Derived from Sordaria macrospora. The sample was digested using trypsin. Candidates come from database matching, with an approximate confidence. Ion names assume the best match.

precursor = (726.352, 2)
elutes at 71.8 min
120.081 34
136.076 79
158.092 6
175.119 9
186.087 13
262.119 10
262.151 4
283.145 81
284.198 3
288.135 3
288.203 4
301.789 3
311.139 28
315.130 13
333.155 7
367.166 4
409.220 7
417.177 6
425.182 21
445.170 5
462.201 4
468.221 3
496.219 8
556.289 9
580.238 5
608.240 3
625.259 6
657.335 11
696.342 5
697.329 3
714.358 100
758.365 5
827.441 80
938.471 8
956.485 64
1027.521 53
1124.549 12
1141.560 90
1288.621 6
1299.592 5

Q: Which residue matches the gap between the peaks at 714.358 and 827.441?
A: Gap of 113.083 observed, consistent with residue mass 113.084 for leucine or isoleucine (L/I).

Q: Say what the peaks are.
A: 175.119 is y1+, 262.151 is y2+, 409.220 is y3+, 556.289 is y4+, 657.335 is y5+, 714.358 is y6+, 827.441 is y7+, 956.485 is y8+, 1027.521 is y9+, 1141.560 is y10+, 1288.621 is y11+, 311.139 is b2+, 425.182 is b3+, 496.219 is b4+, 625.259 is b5+, 158.092 is y1-NH3+, 696.342 is y6-H2O+, 697.329 is y6-NH3+, 938.471 is y8-H2O+, 1124.549 is y10-NH3+, 608.240 is b5-NH3+, 283.145 is a2+, 468.221 is a4+, 186.087 is NA internal, 262.119 is FN internal, 315.130 is NAE internal, 333.155 is FNA internal, 462.201 is FNAE internal, 120.081 is imm(F), 136.076 is imm(Y)

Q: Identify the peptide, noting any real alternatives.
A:
1. YFNAEIGTFFSR (confidence 0.99)